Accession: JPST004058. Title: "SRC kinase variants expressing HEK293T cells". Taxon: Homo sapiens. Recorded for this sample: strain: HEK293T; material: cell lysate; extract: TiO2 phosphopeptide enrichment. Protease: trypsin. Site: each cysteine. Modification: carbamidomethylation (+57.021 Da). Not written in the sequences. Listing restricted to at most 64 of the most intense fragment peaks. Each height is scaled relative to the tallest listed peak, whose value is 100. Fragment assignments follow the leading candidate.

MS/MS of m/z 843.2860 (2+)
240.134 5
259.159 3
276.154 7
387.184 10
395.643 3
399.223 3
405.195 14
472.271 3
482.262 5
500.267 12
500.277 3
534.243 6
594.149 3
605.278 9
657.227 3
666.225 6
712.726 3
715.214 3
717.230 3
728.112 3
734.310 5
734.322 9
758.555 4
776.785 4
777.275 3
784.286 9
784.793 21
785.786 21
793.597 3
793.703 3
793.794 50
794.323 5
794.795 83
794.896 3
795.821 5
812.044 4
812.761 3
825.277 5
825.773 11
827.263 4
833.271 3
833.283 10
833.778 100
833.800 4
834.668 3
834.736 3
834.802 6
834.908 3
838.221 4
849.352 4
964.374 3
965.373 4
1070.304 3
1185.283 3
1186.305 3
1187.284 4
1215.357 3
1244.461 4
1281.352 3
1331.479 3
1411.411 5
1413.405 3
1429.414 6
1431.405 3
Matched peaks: y2 = 276.154; y3-H2O = 387.184; y3 = 405.195; y4 = 534.243; y5 = 605.278; b10 = 1281.352
Top hit: T(ph)PEEVS(ph)T(ph)PAEEEK
Conf.: 0.50
Precursor neutral mass: 1684.557 Da